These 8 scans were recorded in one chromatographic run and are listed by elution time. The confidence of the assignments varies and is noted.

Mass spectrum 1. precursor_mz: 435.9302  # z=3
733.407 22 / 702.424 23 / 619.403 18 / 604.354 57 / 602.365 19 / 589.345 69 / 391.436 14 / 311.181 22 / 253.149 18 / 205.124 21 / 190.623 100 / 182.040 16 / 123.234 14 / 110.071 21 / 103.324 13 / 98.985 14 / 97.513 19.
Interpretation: GRPPPVIGQTRK
Conf.: 0.85
PTMs: none | Theoretical neutral mass: 1304.7677 Da | Precursor error: +0.8 ppm | Backbone bonds with an ion: 4 of 11 | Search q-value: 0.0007 | Precursor neutral mass: 1304.769 Da | Cleavage: one end was not made by the enzyme
Peak annotations: 589.345: y5; 702.424: y6; 311.181: b3; 253.149: b5^2; 604.354: b6

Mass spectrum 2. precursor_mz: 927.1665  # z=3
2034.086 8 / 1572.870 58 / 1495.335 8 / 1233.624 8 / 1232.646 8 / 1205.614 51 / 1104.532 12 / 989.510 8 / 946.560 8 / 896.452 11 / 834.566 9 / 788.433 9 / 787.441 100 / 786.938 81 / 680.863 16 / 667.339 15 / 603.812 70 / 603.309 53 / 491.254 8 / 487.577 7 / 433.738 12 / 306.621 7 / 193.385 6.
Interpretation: no peptide assigned
Precursor neutral mass: 2778.478 Da

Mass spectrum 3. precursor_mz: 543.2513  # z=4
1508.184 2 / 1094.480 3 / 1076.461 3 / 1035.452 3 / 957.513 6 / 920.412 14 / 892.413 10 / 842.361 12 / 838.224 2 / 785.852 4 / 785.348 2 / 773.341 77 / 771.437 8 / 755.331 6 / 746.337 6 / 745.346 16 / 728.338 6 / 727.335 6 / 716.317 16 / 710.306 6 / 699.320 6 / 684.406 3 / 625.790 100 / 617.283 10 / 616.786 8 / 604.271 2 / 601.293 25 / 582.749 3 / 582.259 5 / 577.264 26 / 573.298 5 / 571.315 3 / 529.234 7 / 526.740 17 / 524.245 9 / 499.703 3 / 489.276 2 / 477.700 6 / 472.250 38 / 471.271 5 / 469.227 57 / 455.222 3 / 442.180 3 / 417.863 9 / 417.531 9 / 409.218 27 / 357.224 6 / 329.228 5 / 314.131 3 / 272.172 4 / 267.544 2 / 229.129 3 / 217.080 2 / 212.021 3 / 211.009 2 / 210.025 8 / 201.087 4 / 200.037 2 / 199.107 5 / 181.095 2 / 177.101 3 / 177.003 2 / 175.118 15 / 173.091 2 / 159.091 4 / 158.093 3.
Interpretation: RSLDEN(deam)GFPTDARADDYAR
Conf.: 0.99
PTMs: deamidation on N6 | Theoretical neutral mass: 2168.9723 Da | Precursor error: +1.8 ppm | Backbone bonds with an ion: 13 of 18 | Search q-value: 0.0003 | Precursor neutral mass: 2168.976 Da
Peak annotations: 175.118: y1; 409.218: y3; 524.245: y4; 710.306: y6; 469.227: y8^2; 526.740: y9^2; 577.264: y10^2; 625.790: y11^2; 417.531: y11^3; 699.320: y12^2; 785.348: y14^2; 357.224: b3; 472.250: b4; 601.293: b5; 716.317: b6; 773.341: b7; 920.412: b8; 158.093: y1-NH3; 229.129: y2-NH3; 1035.452: y9-NH3; 616.786: y11-H2O^2; 455.222: b4-NH3; 755.331: b7-H2O; 329.228: a3; 573.298: a5; 745.346: a7; 892.413: a8; 181.095: internal PT-H2O; 199.107: internal PT; 217.080: internal TD; 314.131: internal PTD; 417.863: y11^3 M+1; 617.283: y11-H2O^2 M+1; 785.852: y14^2 M+1

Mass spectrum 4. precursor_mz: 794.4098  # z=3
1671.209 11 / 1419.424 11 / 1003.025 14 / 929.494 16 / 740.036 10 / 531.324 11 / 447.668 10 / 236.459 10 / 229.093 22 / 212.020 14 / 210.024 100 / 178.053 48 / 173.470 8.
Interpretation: NNFFTSLWNKPQTRDERVK picked at isotope +1
Conf.: 0.60
Precursor neutral mass: 2380.208 Da (M+1 peak)
Peak annotations: 531.324: y4; 929.494: y15^2; 1003.025: y16^2; 229.093: b2

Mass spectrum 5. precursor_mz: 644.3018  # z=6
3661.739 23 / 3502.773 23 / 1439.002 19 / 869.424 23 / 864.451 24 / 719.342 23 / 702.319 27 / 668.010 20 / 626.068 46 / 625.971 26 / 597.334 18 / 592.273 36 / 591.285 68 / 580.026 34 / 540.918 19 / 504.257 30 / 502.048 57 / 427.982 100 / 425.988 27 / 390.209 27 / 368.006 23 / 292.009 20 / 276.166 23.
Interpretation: KVDHFHANNQYQHAWPLLSHDDLGNSDQSNNTR picked at isotope +2
Conf.: 0.45
Precursor neutral mass: 3859.767 Da (M+2 peak)
Peak annotations: 276.166: y2; 390.209: y3; 504.257: y4; 591.285: y5; 719.342: y6; 702.319: y6-NH3

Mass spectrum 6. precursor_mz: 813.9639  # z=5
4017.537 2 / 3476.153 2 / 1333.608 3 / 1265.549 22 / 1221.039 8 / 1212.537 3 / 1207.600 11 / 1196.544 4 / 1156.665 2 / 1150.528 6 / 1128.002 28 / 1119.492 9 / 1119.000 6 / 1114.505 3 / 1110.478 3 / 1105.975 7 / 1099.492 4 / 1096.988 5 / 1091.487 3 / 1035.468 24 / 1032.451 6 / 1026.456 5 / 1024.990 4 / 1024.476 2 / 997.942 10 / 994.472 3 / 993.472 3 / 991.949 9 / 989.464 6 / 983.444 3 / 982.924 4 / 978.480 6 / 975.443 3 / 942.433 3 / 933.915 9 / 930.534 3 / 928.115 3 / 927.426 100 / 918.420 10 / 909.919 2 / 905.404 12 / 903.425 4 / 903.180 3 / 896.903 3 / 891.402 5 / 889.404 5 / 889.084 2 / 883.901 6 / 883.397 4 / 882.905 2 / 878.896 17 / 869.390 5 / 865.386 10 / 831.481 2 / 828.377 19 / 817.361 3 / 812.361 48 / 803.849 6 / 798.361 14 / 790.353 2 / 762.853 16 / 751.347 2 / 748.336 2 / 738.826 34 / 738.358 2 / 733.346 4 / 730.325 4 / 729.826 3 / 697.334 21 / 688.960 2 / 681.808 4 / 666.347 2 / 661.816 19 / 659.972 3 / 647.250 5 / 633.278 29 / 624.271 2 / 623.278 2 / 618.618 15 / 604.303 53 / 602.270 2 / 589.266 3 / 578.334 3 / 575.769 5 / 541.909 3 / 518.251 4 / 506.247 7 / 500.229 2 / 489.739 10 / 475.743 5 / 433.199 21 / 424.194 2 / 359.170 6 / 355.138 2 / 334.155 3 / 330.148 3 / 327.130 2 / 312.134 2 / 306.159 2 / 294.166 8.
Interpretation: HRPDGSTNIGDDPNFWGQSEPTMMAN(deam)GSMQSLWSRR picked at isotope +2
Conf.: 0.90
PTMs: deamidation on N26 | Theoretical neutral mass: 4062.7796 Da | Backbone bonds with an ion: 22 of 35 | Precursor neutral mass: 4064.783 Da (M+2 peak)
Peak annotations: 1207.600: y10; 604.303: y10^2; 661.816: y11^2; 697.334: y12^2; 762.853: y13^2; 828.377: y14^2; 878.896: y15^2; 927.426: y16^2; 618.618: y16^3; 991.949: y17^2; 1035.468: y18^2; 1099.492: y19^2; 1128.002: y20^2; 1221.039: y21^2; 294.166: b2; 506.247: b4; 751.347: b7; 865.386: b8; 433.199: b8^2; 978.480: b9; 489.739: b9^2; 518.251: b10^2; 1150.528: b11; 575.769: b11^2; 1265.549: b12; 633.278: b12^2; 681.808: b13^2; 738.826: b14^2; 812.361: b15^2; 541.909: b15^3; 905.404: b16^2; 933.915: b17^2; 997.942: b18^2; 1105.975: b20^2; 918.420: y16-H2O^2; 983.444: y17-NH3^2; 1026.456: y18-H2O^2; 1119.000: y20-H2O^2; 1119.492: y20-NH3^2; 1212.537: y21-NH3^2; 733.346: b7-H2O; 424.194: b8-H2O^2; 624.271: b12-H2O^2; 729.826: b14-H2O^2; 803.849: b15-NH3^2; 1032.451: b19-H2O^2; 306.159: internal FW-CO; 327.130: internal DPN; 330.148: internal PTM; 334.155: internal FW; 359.170: internal PNF; 602.270: internal PNFWG; 647.250: internal PTMMAN(deam); 730.325: internal PNFWGQ

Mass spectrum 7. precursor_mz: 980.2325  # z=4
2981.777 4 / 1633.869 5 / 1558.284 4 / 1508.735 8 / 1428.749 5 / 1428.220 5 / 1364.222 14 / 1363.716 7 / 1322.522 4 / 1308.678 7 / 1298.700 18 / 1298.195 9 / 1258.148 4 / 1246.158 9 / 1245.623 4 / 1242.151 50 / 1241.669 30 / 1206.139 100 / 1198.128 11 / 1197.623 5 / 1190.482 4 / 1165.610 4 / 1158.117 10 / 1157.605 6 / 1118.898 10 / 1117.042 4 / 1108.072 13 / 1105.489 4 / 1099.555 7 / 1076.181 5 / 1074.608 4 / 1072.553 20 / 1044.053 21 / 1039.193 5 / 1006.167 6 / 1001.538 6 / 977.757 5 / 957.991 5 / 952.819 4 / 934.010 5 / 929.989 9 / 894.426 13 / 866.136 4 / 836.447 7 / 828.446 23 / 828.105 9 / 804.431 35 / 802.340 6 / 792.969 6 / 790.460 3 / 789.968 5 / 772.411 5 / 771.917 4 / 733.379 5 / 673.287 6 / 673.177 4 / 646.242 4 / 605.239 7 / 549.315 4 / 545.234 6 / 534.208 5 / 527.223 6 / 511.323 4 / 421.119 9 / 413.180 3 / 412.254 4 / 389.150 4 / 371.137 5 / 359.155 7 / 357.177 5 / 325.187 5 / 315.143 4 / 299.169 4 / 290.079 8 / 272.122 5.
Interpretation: GVDSWQEVC(cam)EMLAPVQEVC(cam)DEKIEALRLLQNTR picked at isotope +2
Conf.: 0.90
PTMs: carbamidomethylation on C9 and carbamidomethylation on C19 | Theoretical neutral mass: 3914.8965 Da | Backbone bonds with an ion: 14 of 32 | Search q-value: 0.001 | Precursor neutral mass: 3916.901 Da (M+2 peak)
Peak annotations: 929.989: y15^2; 1044.053: y17^2; 1108.072: y18^2; 1157.605: y19^2; 1206.139: y20^2; 804.431: y20^3; 1241.669: y21^2; 828.105: y21^3; 1298.195: y22^2; 1363.716: y23^2; 1428.220: y24^2; 272.122: b3; 359.155: b4; 545.234: b5; 673.287: b6; 802.340: b7; 1190.482: b10; 1099.555: y18-NH3^2; 1197.623: y20-NH3^2; 527.223: b5-H2O; 290.079: internal C(cam)E; 315.143: internal WQ; 325.187: internal PVQ; 357.177: internal QEV; 371.137: internal EVC(cam)-H2O; 389.150: internal EVC(cam); 421.119: internal C(cam)EM; 828.446: y21^3 M+1; 1158.117: y19^2 M+1; 1198.128: y20-NH3^2 M+1; 1298.700: y22^2 M+1; 1364.222: y23^2 M+1

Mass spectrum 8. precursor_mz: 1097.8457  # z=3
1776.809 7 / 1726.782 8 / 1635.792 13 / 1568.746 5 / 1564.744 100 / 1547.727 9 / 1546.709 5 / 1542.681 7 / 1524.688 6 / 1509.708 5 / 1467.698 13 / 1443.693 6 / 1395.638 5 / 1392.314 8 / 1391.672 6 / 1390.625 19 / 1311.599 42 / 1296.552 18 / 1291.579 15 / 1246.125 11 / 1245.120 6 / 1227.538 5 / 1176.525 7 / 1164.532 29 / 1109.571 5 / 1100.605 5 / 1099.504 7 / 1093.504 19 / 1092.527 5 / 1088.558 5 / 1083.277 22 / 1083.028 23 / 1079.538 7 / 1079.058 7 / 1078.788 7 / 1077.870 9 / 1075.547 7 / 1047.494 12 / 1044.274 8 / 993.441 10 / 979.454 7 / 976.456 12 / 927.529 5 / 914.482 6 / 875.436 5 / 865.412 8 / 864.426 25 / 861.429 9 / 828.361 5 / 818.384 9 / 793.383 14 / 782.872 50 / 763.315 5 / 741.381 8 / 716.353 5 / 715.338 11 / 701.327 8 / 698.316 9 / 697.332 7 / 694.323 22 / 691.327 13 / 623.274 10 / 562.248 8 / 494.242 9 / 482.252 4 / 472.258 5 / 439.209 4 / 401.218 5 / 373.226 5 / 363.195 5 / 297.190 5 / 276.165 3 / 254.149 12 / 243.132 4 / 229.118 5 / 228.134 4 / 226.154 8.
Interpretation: WSASPSVYDYASVELAPGVFANDAVAEMSTR picked at isotope +1
Conf.: 0.99
PTMs: none | Theoretical neutral mass: 3289.5238 Da | Backbone bonds with an ion: 18 of 30 | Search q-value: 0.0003 | Precursor neutral mass: 3290.515 Da (M+1 peak)
Peak annotations: 276.165: y2; 363.195: y3; 494.242: y4; 623.274: y5; 694.323: y6; 793.383: y7; 864.426: y8; 979.454: y9; 1093.504: y10; 1164.532: y11; 1311.599: y12; 1467.698: y14; 1564.744: y15; 782.872: y15^2; 1635.792: y16; 818.384: y16^2; 715.338: b7; 993.441: b9; 1227.538: b11; 1542.681: b14; 1726.782: b16; 1546.709: y15-H2O; 1547.727: y15-NH3; 697.332: b7-H2O; 1296.552: b12-H2O; 1395.638: b13-H2O; 1524.688: b14-H2O; 229.118: internal VE; 243.132: internal EL; 254.149: internal PGV; 401.218: internal PGVF; 472.258: internal PGVFA; 562.248: internal PSVYD

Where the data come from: Organisms in this study: Leishmania tarentolae and Trypanosoma cruzi cruzi. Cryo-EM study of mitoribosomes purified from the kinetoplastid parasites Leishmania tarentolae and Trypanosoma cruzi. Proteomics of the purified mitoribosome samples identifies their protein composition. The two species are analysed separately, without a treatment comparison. Cleavage enzyme: trypsin. Mass spectrometer used: Q Exactive.